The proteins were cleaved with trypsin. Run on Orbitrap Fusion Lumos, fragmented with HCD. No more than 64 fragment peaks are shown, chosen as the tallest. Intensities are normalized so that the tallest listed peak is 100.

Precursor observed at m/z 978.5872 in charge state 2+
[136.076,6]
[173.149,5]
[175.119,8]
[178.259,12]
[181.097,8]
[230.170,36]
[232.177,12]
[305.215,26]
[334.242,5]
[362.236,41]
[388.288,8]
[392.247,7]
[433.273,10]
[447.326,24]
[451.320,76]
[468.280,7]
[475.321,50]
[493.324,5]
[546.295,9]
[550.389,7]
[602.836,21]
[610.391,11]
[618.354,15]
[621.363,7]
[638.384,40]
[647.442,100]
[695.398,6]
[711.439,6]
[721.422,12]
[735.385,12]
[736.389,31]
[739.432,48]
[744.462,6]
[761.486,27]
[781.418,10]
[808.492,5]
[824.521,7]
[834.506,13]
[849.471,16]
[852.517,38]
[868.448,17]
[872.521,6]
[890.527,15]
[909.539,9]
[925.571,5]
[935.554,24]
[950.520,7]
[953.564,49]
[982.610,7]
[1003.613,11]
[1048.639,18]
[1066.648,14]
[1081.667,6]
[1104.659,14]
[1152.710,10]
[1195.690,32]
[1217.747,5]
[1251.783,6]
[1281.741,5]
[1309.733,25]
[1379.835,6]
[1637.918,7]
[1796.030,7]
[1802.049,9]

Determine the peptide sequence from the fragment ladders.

Precursor record: m/z 978.5872 | charge 2+ | neutral mass 1955.160 Da.

The y ions, taken from the C-terminus, build up from water plus a proton (19.018):
y1 451.320: +432.302 = K(+304.21)
y2 550.389: +99.069 = V
y3 647.442: +97.053 = P
y4 761.486: +114.044 = N
y5 890.527: +129.041 = E
y6 1003.613: +113.086 = L/I
y7 1104.659: +101.046 = T
y8 1217.747: +113.088 = L/I
Interval from the last y ion to the full peptide (MH+): 738.42 = a stretch that the mass alone does not identify

b fragments, read from the N-terminus, starting with one proton (1.007):
b1 362.236: +361.229 = G with the terminal +304.21
b2 475.321: +113.085 = L/I
b3 638.384: +163.063 = Y
b4 739.432: +101.048 = T
b5 852.517: +113.085 = L/I
b6 953.564: +101.047 = T
b7 1066.648: +113.084 = L/I
b8 1195.690: +129.042 = E
b9 1309.733: +114.043 = N
What is left from the last b ion to MH+ less water: 628.42 = a stretch that the mass alone does not identify

The match is (tmtpro)-GIYTLTLENPVK(tmtpro) (calculated mass 1955.159 Da). Telling L from I takes more than these masses.

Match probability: 0.99
Explained peaks: y1+ (451.320); y2+ (550.389); y3+ (647.442); y4+ (761.486); y5+ (890.527); y6+ (1003.613); y7+ (1104.659); y8+ (1217.747); b1+ (362.236); b2+ (475.321); b3+ (638.384); b4+ (739.432); b5+ (852.517); b6+ (953.564); b7+ (1066.648); b8+ (1195.690); b9+ (1309.733); y4-NH3+ (744.462); y5-H2O+ (872.521); b4-H2O+ (721.422); b5-H2O+ (834.506); b6-H2O+ (935.554); b7-H2O+ (1048.639); a1+ (334.242); a2+ (447.326); a3+ (610.391); a4+ (711.439); a5+ (824.521); a6+ (925.571); a9+ (1281.741); immonium Y (136.076); intact tag (305.215)